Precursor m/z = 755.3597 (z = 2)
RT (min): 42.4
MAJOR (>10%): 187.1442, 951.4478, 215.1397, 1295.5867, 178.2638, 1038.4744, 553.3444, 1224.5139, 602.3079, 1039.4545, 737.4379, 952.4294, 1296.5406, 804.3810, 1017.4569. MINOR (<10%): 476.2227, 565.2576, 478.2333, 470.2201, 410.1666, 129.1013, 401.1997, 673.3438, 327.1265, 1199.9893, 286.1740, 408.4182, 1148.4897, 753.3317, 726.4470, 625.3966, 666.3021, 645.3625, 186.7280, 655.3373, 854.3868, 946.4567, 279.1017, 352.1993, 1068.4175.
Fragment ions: 187.14 [a2] | 215.14 [b2] | 279.10 [y2] | 286.17 [b3] | 401.20 [b4] | 476.22 [y9++] | 478.23 [y4] | 565.26 [y5] | 602.31 [internal PTSTSK] | 666.30 [y6] | 753.33 [y7] | 854.39 [y8] | 951.45 [y9] | 1038.47 [y10] | 1224.51 [y12] | 1295.59 [y13]
Hits:
- TIADASPTSTSKAME 99%
Modified residues: none
Elemental formula: C61H104N16O26S
Calculated mass: 1508.7028 Da
From protein: SS18-like protein 2 (SS18L2, Q9UHA2)
Position in protein: 63-77
Species: Homo sapiens
Stretches of unproven order: T1-I2, K12-A13, M14-E15

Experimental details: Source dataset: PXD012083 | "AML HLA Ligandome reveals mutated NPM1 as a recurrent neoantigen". The sample derives from Homo sapiens. Sample details: clinical group: acute myeloid leukemia; extract: HLA-bound peptides (immunoprecipitation). Sample preparation did not include digestion with a protease. Precursor fragmentation: HCD.